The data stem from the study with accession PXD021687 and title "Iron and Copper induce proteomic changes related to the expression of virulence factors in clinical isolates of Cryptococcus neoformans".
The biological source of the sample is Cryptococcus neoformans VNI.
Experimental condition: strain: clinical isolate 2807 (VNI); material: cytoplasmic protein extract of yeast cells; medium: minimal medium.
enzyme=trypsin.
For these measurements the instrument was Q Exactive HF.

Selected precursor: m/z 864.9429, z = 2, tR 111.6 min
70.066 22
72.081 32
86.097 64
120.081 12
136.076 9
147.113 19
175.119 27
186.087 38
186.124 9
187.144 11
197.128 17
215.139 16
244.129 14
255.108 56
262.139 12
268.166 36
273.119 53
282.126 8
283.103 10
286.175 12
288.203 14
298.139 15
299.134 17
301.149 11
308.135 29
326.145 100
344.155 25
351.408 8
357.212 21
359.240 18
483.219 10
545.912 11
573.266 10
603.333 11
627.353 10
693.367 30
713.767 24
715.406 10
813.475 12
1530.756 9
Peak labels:
m/z 147.113: y1
m/z 262.139: y2
m/z 603.333: y5
m/z 813.475: y7
m/z 693.367: y12++
m/z 186.087: b2
m/z 273.119: b3
m/z 344.155: b4
m/z 244.129: y2-H2O
m/z 357.212: y3-H2O
m/z 255.108: b3-H2O
m/z 326.145: b4-H2O
m/z 298.139: int PAE
m/z 573.266: int PAEFQ
m/z 70.066: immonium P
m/z 86.097: immonium L/I
m/z 120.081: immonium F
Match: ANSAPAEFQPLDLLDK
Est. probability: 90%
PTMs: none | Calculated mass: 1727.8730 Da | Intensity explained: 59% | Species: Cryptococcus neoformans | Residues the ladder does not order: A1-N2, P5-Q9, P10-L11, D12-L14